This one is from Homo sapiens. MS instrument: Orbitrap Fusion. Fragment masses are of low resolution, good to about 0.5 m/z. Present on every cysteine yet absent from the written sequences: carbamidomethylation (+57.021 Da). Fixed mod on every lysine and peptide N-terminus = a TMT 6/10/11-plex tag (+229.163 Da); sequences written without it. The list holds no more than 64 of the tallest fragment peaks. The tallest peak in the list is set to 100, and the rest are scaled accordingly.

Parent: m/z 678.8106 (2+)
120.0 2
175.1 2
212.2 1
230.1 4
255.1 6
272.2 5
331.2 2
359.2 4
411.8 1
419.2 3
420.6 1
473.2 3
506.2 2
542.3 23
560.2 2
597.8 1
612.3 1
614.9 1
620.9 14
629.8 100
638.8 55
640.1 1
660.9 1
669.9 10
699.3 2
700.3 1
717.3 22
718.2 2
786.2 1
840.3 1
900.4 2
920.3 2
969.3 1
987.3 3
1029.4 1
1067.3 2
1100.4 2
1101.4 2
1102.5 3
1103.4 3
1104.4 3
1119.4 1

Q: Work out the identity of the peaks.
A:
mz,ion
175.1,y1+
272.2,y2+
419.2,y3+
506.2,y4+
717.3,y6+
359.2,b1+
473.2,b2+
255.1,y2-NH3+
900.4,y8-H3PO4+
542.3,b3-H3PO4+
840.3,b6-H3PO4+
920.3,b6-H2O+
987.3,b7-H3PO4+
629.8,precursor-H3PO4++
669.9,precursor-H2O++
120.0,imm. F
718.2,y6+ M+1

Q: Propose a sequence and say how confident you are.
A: ENS[Phospho]PNSFPR [0.99]

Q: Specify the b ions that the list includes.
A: b1 and b2.

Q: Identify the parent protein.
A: RAB11-binding protein RELCH (RELCH, Q9P260), residues 451 to 459.

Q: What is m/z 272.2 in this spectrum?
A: The peak at m/z 272.2 comes from y2+, that is, the last 2 residues (PR), charge 1+.

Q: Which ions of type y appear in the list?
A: y1, y2, y3, y4 and y6.